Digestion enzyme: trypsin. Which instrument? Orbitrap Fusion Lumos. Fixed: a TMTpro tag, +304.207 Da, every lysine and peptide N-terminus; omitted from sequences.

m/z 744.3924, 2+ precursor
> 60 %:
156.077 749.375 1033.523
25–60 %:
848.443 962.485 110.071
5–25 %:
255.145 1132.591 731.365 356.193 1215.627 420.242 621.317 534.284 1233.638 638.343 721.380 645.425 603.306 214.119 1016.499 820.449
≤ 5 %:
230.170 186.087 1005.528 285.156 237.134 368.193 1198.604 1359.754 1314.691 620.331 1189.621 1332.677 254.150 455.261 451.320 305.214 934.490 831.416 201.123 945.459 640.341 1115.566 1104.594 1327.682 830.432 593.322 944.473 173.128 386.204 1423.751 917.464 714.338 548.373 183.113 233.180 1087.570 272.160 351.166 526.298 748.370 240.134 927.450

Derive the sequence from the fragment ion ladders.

The precursor is at m/z 744.3924, its charge is 2+, and its neutral mass is 1486.770 Da.

y series | from C-terminus | start H2O + H+ (19.018):
y1 156.077: +137.059 = H
y2 255.145: +99.068 = V
y3 356.193: +101.048 = T
y4 455.261: +99.068 = V
y5 526.298: +71.037 = A
y6 640.341: +114.043 = N
MH+ minus the last y ion: 847.44 = an unassigned stretch

Reading the b ions from the N-terminus, with a proton (1.007) as the start:
b1 420.242: +419.235 = D with the terminal +304.21
b2 534.284: +114.042 = N
b3 621.317: +87.033 = S
b4 749.375: +128.058 = Q
b5 848.443: +99.068 = V
b6 962.485: +114.042 = N
b7 1033.523: +71.038 = A
b8 1132.591: +99.068 = V
b9 1233.638: +101.047 = T
Last b ion to MH+ minus water: 236.13 = maybe H + V; order not shown

Record: peptide DNSQVNAVTVH, matched; mass 1486.770 Da, calculated.

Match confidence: secure
Peaks accounted for: 156.077 y1; 255.145 y2; 356.193 y3; 455.261 y4; 526.298 y5; 640.341 y6; 420.242 b1; 534.284 b2; 621.317 b3; 749.375 b4; 848.443 b5; 962.485 b6; 1033.523 b7; 1132.591 b8; 1233.638 b9; 237.134 y2-H2O; 603.306 b3-H2O; 731.365 b4-H2O; 830.432 b5-H2O; 831.416 b5-NH3; 944.473 b6-H2O; 945.459 b6-NH3; 1016.499 b7-NH3; 1115.566 b8-NH3; 1215.627 b9-H2O; 1314.691 b10-H2O; 593.322 a3; 721.380 a4; 820.449 a5; 934.490 a6; 1005.528 a7; 1104.594 a8; 173.128 internal VT-CO; 183.113 internal VT-H2O; 186.087 internal NA; 201.123 internal VT; 214.119 internal VN; 254.150 internal AVT-H2O; 272.160 internal AVT; 285.156 internal VNA; 386.204 internal NAVT; 110.071 immonium H; 305.214 cleaved tag